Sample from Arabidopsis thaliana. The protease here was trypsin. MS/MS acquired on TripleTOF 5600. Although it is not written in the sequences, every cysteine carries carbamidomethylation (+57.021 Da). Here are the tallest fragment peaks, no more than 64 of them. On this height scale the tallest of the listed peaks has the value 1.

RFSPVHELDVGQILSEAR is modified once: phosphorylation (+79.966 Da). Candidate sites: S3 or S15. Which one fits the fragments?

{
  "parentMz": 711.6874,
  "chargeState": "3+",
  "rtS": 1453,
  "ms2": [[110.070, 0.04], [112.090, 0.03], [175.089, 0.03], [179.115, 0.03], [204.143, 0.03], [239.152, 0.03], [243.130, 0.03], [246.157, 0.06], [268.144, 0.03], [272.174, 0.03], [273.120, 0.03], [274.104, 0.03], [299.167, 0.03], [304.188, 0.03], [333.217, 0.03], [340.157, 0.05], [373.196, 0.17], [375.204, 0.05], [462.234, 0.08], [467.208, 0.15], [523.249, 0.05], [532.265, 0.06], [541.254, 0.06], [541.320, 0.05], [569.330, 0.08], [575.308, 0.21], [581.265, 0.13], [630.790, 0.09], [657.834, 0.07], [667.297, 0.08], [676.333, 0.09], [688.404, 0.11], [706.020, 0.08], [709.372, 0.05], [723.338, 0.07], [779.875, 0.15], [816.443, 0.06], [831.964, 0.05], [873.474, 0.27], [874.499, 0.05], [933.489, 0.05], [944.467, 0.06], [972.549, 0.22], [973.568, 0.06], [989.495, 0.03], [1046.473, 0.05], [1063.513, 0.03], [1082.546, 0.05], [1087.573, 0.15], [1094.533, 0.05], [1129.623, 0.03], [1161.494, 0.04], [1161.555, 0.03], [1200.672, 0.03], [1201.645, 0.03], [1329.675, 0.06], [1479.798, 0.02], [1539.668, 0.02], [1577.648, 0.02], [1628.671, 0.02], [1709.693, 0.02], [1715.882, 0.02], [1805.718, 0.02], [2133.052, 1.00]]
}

Evidence: y5 at 575.308, y8 at 873.474 and y9 at 972.549. Fits S3. Does not fit S15. The site is S3, that is, RFS(+79.97)PVHELDVGQILSEAR.

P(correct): 99%
Interpreted peaks: y2 246.157, y3 375.204, y4 462.234, y5 575.308, y6 688.404, y7 816.443, y8 873.474, y9 972.549, y10 1087.573, y11 1200.672, y12 1329.675, b5 667.297, b7 2+ 467.208, b8 1046.473, b9 1161.494, b9 2+ 581.265, b10 2+ 630.790, b12 2+ 723.338, b13 2+ 779.875, b16 2+ 944.467, b3-H3PO4 373.196, b5-H3PO4 569.330, b9-H3PO4 1063.513, b9-H3PO4 2+ 532.265, prec-NH3 3+ 706.020, prec 2133.052, imm(H) 110.070